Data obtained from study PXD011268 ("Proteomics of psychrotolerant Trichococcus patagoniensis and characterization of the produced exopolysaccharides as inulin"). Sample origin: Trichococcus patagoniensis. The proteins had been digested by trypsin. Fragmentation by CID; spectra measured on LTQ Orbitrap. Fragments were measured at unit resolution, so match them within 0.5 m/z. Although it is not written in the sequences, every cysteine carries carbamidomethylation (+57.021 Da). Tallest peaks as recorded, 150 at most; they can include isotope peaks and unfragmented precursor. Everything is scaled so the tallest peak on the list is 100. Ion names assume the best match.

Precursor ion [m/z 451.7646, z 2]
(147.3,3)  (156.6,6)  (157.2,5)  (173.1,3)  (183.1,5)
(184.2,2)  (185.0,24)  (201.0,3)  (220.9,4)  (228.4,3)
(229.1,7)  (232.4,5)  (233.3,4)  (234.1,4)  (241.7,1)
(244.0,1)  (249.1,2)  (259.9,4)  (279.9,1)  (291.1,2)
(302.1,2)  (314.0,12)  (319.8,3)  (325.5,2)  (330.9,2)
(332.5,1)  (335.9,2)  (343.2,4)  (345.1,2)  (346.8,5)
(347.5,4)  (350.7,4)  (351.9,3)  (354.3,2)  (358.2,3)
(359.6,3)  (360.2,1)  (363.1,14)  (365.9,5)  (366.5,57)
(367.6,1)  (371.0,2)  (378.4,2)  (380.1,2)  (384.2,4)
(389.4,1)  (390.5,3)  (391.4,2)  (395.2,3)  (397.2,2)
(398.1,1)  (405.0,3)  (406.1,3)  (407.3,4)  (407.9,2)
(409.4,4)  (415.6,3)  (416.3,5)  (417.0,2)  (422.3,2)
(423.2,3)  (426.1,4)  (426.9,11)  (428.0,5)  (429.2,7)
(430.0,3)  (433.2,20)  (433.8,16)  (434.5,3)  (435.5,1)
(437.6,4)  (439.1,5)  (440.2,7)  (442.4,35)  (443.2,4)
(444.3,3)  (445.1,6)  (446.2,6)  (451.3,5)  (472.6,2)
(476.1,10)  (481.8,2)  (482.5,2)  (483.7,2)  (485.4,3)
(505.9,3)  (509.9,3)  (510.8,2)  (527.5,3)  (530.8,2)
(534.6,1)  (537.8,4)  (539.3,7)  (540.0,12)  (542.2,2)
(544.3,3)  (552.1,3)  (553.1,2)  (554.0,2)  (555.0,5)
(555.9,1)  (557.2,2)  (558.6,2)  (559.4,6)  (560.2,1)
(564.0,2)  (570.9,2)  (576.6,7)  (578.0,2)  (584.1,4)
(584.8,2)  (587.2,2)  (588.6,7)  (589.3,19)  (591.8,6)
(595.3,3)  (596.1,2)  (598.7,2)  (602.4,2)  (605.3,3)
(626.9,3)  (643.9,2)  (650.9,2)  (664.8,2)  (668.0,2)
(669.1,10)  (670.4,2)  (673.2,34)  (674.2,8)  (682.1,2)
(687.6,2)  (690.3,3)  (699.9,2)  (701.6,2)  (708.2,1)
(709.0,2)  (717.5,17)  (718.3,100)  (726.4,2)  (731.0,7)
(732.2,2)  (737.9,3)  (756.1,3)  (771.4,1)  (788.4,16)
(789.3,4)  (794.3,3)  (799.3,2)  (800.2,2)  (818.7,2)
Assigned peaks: 718.3 y6 | 442.4 p-H2O 2+ | 185.0 b2 | 589.3 y5 | 363.1 y3 | 314.0 b3 | 540.0 b5 | 426.9 b4 | 669.1 b6 | 476.1 y4 | 234.1 y2
Candidate peptides:
1) AIEILESK | high
Mods: none
Elemental formula: C40H71N9O14
Explained intensity: 31%
Bond coverage: 5 of 7
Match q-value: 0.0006
From protein: Malonyl CoA-acyl carrier protein transacylase (C8U37_10976, A0A2T5IKG3)
Location: 176-183
Residues whose order the peaks leave open: A1-I2, S7-K8